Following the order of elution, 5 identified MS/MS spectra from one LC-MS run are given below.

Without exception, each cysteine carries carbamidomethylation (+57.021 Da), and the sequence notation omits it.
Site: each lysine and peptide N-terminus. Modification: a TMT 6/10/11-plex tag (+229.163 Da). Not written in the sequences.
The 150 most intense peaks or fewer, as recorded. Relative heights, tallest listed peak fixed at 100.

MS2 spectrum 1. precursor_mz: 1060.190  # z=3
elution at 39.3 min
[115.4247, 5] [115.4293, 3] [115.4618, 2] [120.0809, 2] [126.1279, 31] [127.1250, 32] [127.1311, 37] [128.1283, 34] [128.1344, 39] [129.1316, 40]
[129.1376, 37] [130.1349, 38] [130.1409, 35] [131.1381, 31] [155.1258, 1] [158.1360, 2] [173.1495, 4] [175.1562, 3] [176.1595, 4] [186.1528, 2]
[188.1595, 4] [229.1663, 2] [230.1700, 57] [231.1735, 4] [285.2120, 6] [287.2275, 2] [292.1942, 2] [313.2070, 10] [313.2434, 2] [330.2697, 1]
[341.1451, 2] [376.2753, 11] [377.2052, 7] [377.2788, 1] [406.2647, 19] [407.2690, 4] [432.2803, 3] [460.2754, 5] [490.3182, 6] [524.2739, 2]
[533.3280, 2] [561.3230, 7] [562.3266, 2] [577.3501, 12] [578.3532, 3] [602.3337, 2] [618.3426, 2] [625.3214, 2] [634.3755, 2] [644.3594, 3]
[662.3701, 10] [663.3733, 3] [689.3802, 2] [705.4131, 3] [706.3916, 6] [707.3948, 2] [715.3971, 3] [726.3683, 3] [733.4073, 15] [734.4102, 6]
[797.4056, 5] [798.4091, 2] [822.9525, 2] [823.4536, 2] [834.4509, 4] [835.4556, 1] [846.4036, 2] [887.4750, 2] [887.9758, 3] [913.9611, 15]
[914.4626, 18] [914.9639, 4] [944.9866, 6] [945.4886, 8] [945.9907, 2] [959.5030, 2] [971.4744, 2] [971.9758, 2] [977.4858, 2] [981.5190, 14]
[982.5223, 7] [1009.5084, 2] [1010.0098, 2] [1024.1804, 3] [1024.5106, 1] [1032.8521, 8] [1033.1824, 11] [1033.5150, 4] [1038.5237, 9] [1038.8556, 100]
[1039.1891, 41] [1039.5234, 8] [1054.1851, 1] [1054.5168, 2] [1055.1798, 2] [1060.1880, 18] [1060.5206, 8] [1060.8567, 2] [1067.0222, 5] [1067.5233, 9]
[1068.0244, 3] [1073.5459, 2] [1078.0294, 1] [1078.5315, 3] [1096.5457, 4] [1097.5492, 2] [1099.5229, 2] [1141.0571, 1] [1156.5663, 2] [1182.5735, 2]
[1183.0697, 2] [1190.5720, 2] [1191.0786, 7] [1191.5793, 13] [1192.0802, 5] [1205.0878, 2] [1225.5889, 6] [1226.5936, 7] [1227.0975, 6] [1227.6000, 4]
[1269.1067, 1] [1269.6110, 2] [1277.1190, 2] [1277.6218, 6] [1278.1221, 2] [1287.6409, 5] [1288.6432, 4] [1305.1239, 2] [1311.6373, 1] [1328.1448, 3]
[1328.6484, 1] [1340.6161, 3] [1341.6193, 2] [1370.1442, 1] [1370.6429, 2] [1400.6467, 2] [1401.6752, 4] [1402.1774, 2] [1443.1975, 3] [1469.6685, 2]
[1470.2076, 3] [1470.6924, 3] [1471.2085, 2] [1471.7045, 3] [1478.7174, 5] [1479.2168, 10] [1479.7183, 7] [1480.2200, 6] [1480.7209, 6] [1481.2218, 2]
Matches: {"M(ox)FTTAPENVDKEDEDFQESNK via the M+1 peak": "99%"}
Modified residues: oxidation on M1
Chemical formula: C128[13C]12H216N29[15N]3O49S
From protein: Ceruloplasmin (Cp, P13635)
Precursor neutral mass: 3177.548 Da (M+1 peak)
Ions assigned: 120.0809 (immonium F) | 126.1279 (reporter ion) | 127.1250 (reporter ion) | 127.1311 (reporter ion) | 128.1283 (reporter ion) | 128.1344 (reporter ion) | 129.1316 (reporter ion) | 129.1376 (reporter ion) | 130.1349 (reporter ion) | 130.1409 (reporter ion) | 131.1381 (reporter ion) | 230.1700 (whole tag) | 231.1735 (whole tag 13C) | 341.1451 (int. PEN) | 376.2753 (y1) | 377.2052 (b1) | 377.2788 (y1 13C) | 460.2754 (b2-CH4SO) | 490.3182 (y2) | 524.2739 (b2) | 561.3230 (b3-CH4SO) | 562.3266 (b3-CH4SO 13C) | 577.3501 (y3) | 578.3532 (y3 13C) | 602.3337 (int. DKE) | 625.3214 (b3) | 662.3701 (b4-CH4SO) | 663.3733 (b4-CH4SO 13C) | 706.3916 (y4) | 707.3948 (y4 13C) | 726.3683 (b4) | 733.4073 (b5-CH4SO) | 734.4102 (b5-CH4SO 13C) | 797.4056 (b5) | 798.4091 (b5 13C) | 834.4509 (y5) | 835.4556 (y5 13C) | 913.9611 (y11²⁺) | 914.4626 (y11²⁺ 13C) | 914.9639 (y11²⁺ 13C2) | 959.5030 (b7-CH4SO) | 971.4744 (y12²⁺) | 971.9758 (y12²⁺ 13C) | 981.5190 (y6) | 982.5223 (y6 13C) | 1038.5237 (precursor-CH4SO³⁺) | 1038.8556 (precursor-CH4SO³⁺ 13C) | 1039.1891 (precursor-CH4SO³⁺ 13C2) | 1039.5234 (precursor-CH4SO³⁺ 13C3) | 1054.1851 (precursor-NH3³⁺) | 1054.5168 (precursor-NH3³⁺ 13C) | 1073.5459 (b8-CH4SO) | 1078.0294 (y14²⁺) | 1078.5315 (y7-H2O) | 1096.5457 (y7) | 1097.5492 (y7 13C) | 1182.5735 (y16-NH3²⁺) | 1183.0697 (y16-NH3²⁺ 13C) | 1191.0786 (y16²⁺) | 1191.5793 (y16²⁺ 13C) | 1192.0802 (y16²⁺ 13C2) | 1225.5889 (y8) | 1226.5936 (y17²⁺) | 1227.0975 (y17²⁺ 13C) | 1227.6000 (y17²⁺ 13C2) | 1277.1190 (y18²⁺) | 1277.6218 (y18²⁺ 13C) | 1278.1221 (y18²⁺ 13C2) | 1287.6409 (b10-CH4SO) | 1288.6432 (b10-CH4SO 13C) | 1340.6161 (y9) | 1341.6193 (y9 13C) | 1469.6685 (y10)

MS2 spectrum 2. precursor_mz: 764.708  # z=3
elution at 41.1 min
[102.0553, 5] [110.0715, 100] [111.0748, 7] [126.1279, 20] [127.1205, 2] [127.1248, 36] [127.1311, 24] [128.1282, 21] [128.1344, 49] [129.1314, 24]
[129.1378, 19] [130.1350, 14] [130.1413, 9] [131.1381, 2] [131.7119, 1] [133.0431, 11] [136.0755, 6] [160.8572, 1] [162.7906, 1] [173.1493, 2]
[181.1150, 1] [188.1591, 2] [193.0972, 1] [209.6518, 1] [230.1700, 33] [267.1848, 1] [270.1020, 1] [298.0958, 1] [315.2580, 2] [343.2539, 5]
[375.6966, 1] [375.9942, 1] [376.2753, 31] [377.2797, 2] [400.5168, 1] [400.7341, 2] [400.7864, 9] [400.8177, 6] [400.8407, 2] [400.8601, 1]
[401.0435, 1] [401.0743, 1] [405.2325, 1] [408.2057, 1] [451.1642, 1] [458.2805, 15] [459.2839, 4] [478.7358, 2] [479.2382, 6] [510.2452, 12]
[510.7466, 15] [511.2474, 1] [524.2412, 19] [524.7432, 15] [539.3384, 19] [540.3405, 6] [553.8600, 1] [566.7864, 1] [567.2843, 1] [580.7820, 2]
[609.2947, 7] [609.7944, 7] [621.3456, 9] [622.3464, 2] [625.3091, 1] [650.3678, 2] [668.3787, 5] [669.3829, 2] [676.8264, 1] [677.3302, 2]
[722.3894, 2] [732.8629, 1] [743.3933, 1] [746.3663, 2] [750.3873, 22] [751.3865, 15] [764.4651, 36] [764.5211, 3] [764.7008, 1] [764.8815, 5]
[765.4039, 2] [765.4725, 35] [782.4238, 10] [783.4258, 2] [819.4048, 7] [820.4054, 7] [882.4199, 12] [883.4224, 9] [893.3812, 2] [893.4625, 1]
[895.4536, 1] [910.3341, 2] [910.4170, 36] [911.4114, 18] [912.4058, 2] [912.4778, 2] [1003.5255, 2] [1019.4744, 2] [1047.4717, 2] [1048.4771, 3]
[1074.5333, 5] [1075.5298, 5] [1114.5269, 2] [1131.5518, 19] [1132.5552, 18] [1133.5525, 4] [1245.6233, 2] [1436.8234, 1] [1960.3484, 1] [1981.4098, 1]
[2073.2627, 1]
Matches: {"LDYECHIGYENEYK via the M+1 peak": "99%"}
Modified residues: only the fixed ones
Chemical formula: C97[13C]8H153N21[15N]2O32S
From protein: Complement factor H (Cfh, Q91YB6)
Precursor neutral mass: 2291.102 Da (M+1 peak)
Ions assigned: 102.0553 (immonium E) | 110.0715 (immonium H) | 111.0748 (immonium H 13C) | 126.1279 (reporter ion) | 127.1205 (reporter ion) | 127.1248 (reporter ion) | 127.1311 (reporter ion) | 128.1282 (reporter ion) | 128.1344 (reporter ion) | 129.1314 (reporter ion) | 129.1378 (reporter ion) | 130.1350 (reporter ion) | 130.1413 (reporter ion) | 131.1381 (reporter ion) | 133.0431 (immonium C(cam)) | 136.0755 (immonium Y) | 230.1700 (whole tag) | 270.1020 (int. CH-CO) | 298.0958 (int. CH) | 315.2580 (a1) | 343.2539 (b1) | 376.2753 (y1) | 377.2797 (y1 13C) | 458.2805 (b2) | 459.2839 (b2 13C) | 524.2412 (b6²⁺) | 524.7432 (b6²⁺ 13C) | 539.3384 (y2) | 540.3405 (y2 13C) | 580.7820 (b7²⁺) | 609.2947 (b8²⁺) | 609.7944 (b8²⁺ 13C) | 621.3456 (b3) | 622.3464 (b3 13C) | 650.3678 (y3-H2O) | 668.3787 (y3) | 669.3829 (y3 13C) | 722.3894 (a4) | 750.3873 (b4) | 751.3865 (b4 13C) | 782.4238 (y4) | 783.4258 (y4 13C) | 882.4199 (a5) | 883.4224 (a5 13C) | 893.4625 (y5-H2O) | 910.4170 (b5) | 1019.4744 (a6) | 1047.4717 (b6) | 1048.4771 (b6 13C) | 1074.5333 (y6) | 1075.5298 (y6 13C) | 1114.5269 (y7-NH3) | 1131.5518 (y7) | 1132.5552 (y7 13C) | 1133.5525 (y7 13C2)

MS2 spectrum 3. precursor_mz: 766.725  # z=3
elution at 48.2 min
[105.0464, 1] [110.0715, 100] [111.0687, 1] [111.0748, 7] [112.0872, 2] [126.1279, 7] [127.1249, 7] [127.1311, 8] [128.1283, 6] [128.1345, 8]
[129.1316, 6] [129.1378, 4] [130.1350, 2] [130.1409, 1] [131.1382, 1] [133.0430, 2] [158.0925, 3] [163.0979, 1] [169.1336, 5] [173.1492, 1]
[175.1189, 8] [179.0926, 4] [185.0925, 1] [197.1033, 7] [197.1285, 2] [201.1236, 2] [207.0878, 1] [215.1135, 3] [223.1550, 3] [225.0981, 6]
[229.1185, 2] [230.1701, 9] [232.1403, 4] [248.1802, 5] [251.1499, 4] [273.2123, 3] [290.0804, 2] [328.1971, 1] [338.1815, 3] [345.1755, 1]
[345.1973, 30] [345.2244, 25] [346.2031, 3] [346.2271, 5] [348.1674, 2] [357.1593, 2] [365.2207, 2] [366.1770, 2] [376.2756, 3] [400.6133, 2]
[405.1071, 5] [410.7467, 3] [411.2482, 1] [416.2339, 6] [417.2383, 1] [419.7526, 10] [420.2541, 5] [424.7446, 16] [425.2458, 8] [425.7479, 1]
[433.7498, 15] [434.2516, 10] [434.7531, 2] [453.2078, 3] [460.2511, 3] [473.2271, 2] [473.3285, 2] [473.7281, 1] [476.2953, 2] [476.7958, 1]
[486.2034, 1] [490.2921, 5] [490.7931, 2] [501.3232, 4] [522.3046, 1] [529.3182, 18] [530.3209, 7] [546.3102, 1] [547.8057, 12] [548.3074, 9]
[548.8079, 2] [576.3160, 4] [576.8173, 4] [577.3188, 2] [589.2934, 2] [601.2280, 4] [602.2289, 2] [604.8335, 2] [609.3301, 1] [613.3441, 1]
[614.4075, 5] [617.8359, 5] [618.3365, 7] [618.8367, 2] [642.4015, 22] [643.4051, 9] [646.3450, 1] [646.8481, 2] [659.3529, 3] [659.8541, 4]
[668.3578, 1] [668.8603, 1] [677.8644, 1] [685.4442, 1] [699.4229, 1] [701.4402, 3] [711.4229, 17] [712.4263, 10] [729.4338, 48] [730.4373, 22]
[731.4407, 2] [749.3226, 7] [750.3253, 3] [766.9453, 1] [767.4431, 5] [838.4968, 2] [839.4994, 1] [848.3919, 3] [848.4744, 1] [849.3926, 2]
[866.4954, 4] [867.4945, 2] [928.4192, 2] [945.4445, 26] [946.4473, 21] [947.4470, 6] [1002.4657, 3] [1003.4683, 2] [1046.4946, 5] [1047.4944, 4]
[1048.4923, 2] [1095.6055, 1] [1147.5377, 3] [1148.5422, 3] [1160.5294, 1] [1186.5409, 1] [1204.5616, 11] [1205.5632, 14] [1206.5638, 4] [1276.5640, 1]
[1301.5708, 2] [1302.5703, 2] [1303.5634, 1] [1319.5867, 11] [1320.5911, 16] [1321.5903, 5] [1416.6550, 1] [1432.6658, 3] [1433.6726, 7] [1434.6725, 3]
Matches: {"N(deam)ALISHLDGTTPVCEDIGR": "99%"}
Modified residues: deamidation on N1
Chemical formula: C94[13C]4H161N26[15N]O34S
From protein: Cytochrome b-c1 complex subunit 1, mitochondrial (Uqcrc1, Q68FY0)
Precursor neutral mass: 2297.153 Da
Ions assigned: 110.0715 (immonium H) | 111.0748 (immonium H 13C) | 112.0872 (immonium R-NH3) | 126.1279 (reporter ion) | 127.1249 (reporter ion) | 127.1311 (reporter ion) | 128.1283 (reporter ion) | 128.1345 (reporter ion) | 129.1316 (reporter ion) | 129.1378 (reporter ion) | 130.1350 (reporter ion) | 130.1409 (reporter ion) | 131.1382 (reporter ion) | 133.0430 (immonium C(cam)) | 158.0925 (y1-NH3) | 169.1336 (int. PV-CO) | 175.1189 (y1) | 197.1033 (int. SH-CO) | 197.1285 (int. PV) | 201.1236 (int. IS) | 207.0878 (int. SH-H2O) | 215.1135 (y2-NH3) | 223.1550 (int. HL-CO) | 225.0981 (int. SH) | 229.1185 (int. LD) | 230.1701 (whole tag) | 232.1403 (y2) | 251.1499 (int. HL) | 290.0804 (int. CE) | 328.1971 (y3-NH3) | 338.1815 (int. ISH) | 345.1973 (b1) | 345.2244 (y3) | 346.2031 (b1 13C) | 346.2271 (y3 13C) | 357.1593 (int. PVC) | 366.1770 (int. HLD) | 405.1071 (int. CED) | 416.2339 (b2) | 417.2383 (b2 13C) | 424.7446 (b6-H2O²⁺) | 425.2458 (b6-H2O²⁺ 13C) | 425.7479 (b6-H2O²⁺ 13C2) | 433.7498 (b6²⁺) | 434.2516 (b6²⁺ 13C) | 434.7531 (b6²⁺ 13C2) | 453.2078 (int. SHLD) | 460.2511 (y4) | 473.2271 (y8²⁺) | 473.7281 (y8²⁺ 13C) | 486.2034 (int. PVCE) | 490.2921 (b7²⁺) | 490.7931 (b7²⁺ 13C) | 501.3232 (a3) | 529.3182 (b3) | 530.3209 (b3 13C) | 547.8057 (b8²⁺) | 548.3074 (b8²⁺ 13C) | 548.8079 (b8²⁺ 13C2) | 576.3160 (b9²⁺) | 576.8173 (b9²⁺ 13C) | 577.3188 (b9²⁺ 13C2) | 589.2934 (y5) | 601.2280 (int. PVCED) | 602.2289 (int. PVCED 13C) | 614.4075 (a4) | 617.8359 (b10-H2O²⁺) | 618.3365 (b10-H2O²⁺ 13C) | 618.8367 (b10-H2O²⁺ 13C2) | 642.4015 (b4) | 643.4051 (b4 13C) | 668.3578 (b11-H2O²⁺) | 668.8603 (b11-H2O²⁺ 13C) | 701.4402 (a5) | 711.4229 (b5-H2O) | 712.4263 (b5-H2O 13C) | 729.4338 (b5) | 730.4373 (b5 13C) | 731.4407 (b5 13C2) | 749.3226 (y6) | 750.3253 (y6 13C) | 838.4968 (a6) | 839.4994 (a6 13C) | 848.3919 (y7) | 848.4744 (b6-H2O) | 849.3926 (y7 13C) | 866.4954 (b6) | 867.4945 (b6 13C) | 928.4192 (y8-NH3) | 945.4445 (y8) | 946.4473 (y8 13C) | 947.4470 (y8 13C2) | 1046.4946 (y9) | 1047.4944 (y9 13C) | 1048.4923 (y9 13C2) | 1147.5377 (y10) | 1148.5422 (y10 13C) | 1186.5409 (y11-H2O) | 1204.5616 (y11) | 1205.5632 (y11 13C) | 1206.5638 (y11 13C2) | 1301.5708 (y12-H2O) | 1302.5703 (y12-NH3) | 1303.5634 (y12-NH3 13C) | 1319.5867 (y12) | 1320.5911 (y12 13C) | 1321.5903 (y12 13C2) | 1432.6658 (y13)

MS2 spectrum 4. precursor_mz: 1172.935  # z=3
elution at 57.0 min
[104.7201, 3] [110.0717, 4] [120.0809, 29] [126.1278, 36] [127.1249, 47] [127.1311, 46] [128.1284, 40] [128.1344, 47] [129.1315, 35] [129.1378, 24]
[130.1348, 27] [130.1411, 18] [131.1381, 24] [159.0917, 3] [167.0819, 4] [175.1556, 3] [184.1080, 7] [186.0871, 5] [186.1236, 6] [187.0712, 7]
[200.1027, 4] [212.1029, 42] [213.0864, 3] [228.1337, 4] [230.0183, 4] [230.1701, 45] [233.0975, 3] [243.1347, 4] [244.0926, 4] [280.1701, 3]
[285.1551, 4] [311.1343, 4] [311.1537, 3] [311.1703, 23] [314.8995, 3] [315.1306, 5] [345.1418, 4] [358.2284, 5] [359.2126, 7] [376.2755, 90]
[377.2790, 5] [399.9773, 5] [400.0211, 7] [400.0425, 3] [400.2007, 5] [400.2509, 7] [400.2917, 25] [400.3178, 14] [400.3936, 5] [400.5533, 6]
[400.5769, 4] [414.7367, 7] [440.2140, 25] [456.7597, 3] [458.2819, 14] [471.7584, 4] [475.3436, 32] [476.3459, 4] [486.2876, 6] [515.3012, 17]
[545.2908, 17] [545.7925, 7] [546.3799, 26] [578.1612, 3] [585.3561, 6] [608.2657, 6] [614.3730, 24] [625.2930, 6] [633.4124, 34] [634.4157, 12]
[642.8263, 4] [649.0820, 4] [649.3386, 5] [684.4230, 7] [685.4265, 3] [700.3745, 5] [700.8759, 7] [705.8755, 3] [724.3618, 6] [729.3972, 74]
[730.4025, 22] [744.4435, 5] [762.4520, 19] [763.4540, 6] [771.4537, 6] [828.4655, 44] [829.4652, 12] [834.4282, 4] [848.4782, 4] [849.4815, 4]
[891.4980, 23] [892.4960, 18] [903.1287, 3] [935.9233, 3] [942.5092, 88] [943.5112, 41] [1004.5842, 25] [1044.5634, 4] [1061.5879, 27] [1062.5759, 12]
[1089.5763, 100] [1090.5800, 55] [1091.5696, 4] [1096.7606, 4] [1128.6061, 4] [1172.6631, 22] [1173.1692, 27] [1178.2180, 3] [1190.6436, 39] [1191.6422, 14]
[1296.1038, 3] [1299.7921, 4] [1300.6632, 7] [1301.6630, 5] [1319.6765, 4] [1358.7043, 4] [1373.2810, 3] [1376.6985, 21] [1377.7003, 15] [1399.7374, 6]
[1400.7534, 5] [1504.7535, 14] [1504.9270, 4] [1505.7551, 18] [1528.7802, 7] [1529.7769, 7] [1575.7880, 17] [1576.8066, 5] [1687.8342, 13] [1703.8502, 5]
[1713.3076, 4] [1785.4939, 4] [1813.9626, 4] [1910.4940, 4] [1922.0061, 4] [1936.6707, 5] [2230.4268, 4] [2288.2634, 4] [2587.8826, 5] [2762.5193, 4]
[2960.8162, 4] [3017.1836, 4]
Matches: {"EVGVDVNFPNVEANVQAGAGEGELEESAVK via the M+1 peak": "90%", "EVGVDVNFPNVEAN(deam)VQAGAGEGELEESAVK": "10%"}
A deamidated peptide is hard to tell from a heavier isotope of the unmodified one.
Modified residues: only the fixed ones
Chemical formula: C146[13C]8H245N37[15N]2O54
From protein: AHNAK nucleoprotein (Ahnak, A0ABK0LFP9)
Precursor neutral mass: 3515.783 Da (M+1 peak)
Ions assigned for the first candidate: 120.0809 (immonium F) | 126.1278 (reporter ion) | 127.1249 (reporter ion) | 127.1311 (reporter ion) | 128.1284 (reporter ion) | 128.1344 (reporter ion) | 129.1315 (reporter ion) | 129.1378 (reporter ion) | 130.1348 (reporter ion) | 130.1411 (reporter ion) | 131.1381 (reporter ion) | 184.1080 (int. PN-CO) | 186.0871 (int. AN) | 187.0712 (int. GE) | 200.1027 (int. QA) | 212.1029 (int. PN) | 228.1337 (int. VQ) | 230.1701 (whole tag) | 243.1347 (int. EL) | 244.0926 (int. GEG) | 285.1551 (int. ANV) | 311.1703 (int. PNV) | 315.1306 (int. EAN) | 359.2126 (b1) | 376.2755 (y1) | 377.2790 (y1 13C) | 440.2140 (int. PNVE) | 458.2819 (b2) | 475.3436 (y2) | 476.3459 (y2 13C) | 515.3012 (b3) | 546.3799 (y3) | 614.3730 (b4) | 625.2930 (int. PNVEAN) | 633.4124 (y4) | 634.4157 (y4 13C) | 729.3972 (b5) | 730.4025 (b5 13C) | 744.4435 (y5-H2O) | 762.4520 (y5) | 763.4540 (y5 13C) | 828.4655 (b6) | 829.4652 (b6 13C) | 891.4980 (y6) | 892.4960 (y6 13C) | 942.5092 (b7) | 943.5112 (b7 13C) | 1004.5842 (y7) | 1061.5879 (a8) | 1089.5763 (b8) | 1090.5800 (b8 13C) | 1190.6436 (y9) | 1191.6422 (y9 13C) | 1300.6632 (b10) | 1301.6630 (b10 13C) | 1319.6765 (y10) | 1358.7043 (y11-H2O) | 1376.6985 (y11) | 1377.7003 (y11 13C) | 1399.7374 (b11) | 1504.7535 (y13) | 1505.7551 (y13 13C) | 1528.7802 (b12) | 1529.7769 (b12 13C) | 1703.8502 (y15)

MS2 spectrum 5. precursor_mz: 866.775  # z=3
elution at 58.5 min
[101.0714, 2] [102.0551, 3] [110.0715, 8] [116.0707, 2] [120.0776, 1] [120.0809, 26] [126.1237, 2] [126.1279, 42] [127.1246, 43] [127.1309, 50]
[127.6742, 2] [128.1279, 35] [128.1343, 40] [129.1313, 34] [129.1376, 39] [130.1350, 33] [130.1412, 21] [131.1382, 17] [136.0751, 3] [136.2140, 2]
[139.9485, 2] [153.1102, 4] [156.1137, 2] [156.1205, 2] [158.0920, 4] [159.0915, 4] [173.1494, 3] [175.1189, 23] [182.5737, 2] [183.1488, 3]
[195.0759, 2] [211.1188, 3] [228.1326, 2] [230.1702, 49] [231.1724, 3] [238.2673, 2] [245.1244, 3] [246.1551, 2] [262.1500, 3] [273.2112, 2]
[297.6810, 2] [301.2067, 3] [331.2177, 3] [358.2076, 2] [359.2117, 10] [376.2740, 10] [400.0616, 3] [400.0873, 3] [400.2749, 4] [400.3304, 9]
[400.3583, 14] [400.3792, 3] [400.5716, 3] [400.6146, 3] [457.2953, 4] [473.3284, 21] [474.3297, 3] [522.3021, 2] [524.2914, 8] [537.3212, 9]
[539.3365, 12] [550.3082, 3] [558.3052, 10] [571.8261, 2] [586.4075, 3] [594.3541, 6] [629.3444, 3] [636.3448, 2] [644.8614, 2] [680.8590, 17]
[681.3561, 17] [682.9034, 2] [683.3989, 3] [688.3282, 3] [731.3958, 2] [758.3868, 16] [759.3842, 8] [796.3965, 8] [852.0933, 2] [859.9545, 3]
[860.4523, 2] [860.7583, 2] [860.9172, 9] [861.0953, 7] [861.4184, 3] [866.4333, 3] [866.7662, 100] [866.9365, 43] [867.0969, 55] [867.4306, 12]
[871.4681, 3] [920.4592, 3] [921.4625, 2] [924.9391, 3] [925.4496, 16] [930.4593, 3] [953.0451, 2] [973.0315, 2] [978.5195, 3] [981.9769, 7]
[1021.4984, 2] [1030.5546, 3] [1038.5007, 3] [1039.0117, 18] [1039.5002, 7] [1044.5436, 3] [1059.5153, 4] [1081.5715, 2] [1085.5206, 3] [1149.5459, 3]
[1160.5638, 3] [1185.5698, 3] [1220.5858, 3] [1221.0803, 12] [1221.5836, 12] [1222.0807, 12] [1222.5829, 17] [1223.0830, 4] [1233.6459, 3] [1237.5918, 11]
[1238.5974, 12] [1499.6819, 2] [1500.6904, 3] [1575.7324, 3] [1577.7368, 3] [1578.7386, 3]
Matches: {"AQEAELARFDTEEELNFLSR via the M+1 peak": "99%"}
Modified residues: only the fixed ones
Chemical formula: C110[13C]4H178N29[15N]O39
Precursor neutral mass: 2597.303 Da (M+1 peak)
Ions assigned: 101.0714 (immonium Q) | 102.0551 (immonium E) | 120.0809 (immonium F) | 126.1237 (reporter ion) | 126.1279 (reporter ion) | 127.1246 (reporter ion) | 127.1309 (reporter ion) | 128.1279 (reporter ion) | 128.1343 (reporter ion) | 129.1313 (reporter ion) | 129.1376 (reporter ion) | 130.1350 (reporter ion) | 130.1412 (reporter ion) | 131.1382 (reporter ion) | 158.0920 (y1-NH3) | 175.1189 (y1) | 230.1702 (whole tag) | 231.1724 (whole tag 13C) | 245.1244 (y2-NH3) | 262.1500 (y2) | 273.2112 (a1) | 301.2067 (b1) | 358.2076 (y3-NH3) | 522.3021 (y4) | 558.3052 (b3) | 629.3444 (b4) | 636.3448 (y5) | 680.8590 (b10²⁺) | 681.3561 (b10²⁺ 13C) | 758.3868 (b5) | 759.3842 (b5 13C) | 860.7583 (precursor-NH3³⁺) | 861.0953 (precursor-NH3³⁺ 13C) | 866.4333 (precursor³⁺) | 866.7662 (precursor³⁺ 13C) | 867.0969 (precursor³⁺ 13C2) | 867.4306 (precursor³⁺ 13C3) | 871.4681 (b6) | 920.4592 (y15²⁺) | 924.9391 (b14²⁺) | 1038.5007 (b16²⁺) | 1039.0117 (b16²⁺ 13C) | 1081.5715 (b8-NH3) | 1220.5858 (y10-NH3) | 1221.5836 (y10-NH3 13C) | 1222.5829 (y10-NH3 13C2) | 1237.5918 (y10) | 1238.5974 (y10 13C) | 1499.6819 (y12) | 1500.6904 (y12 13C)

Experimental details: Biological source: Rattus norvegicus. The digesting enzyme was trypsin. MS instrument: Q Exactive | fragmentation: HCD.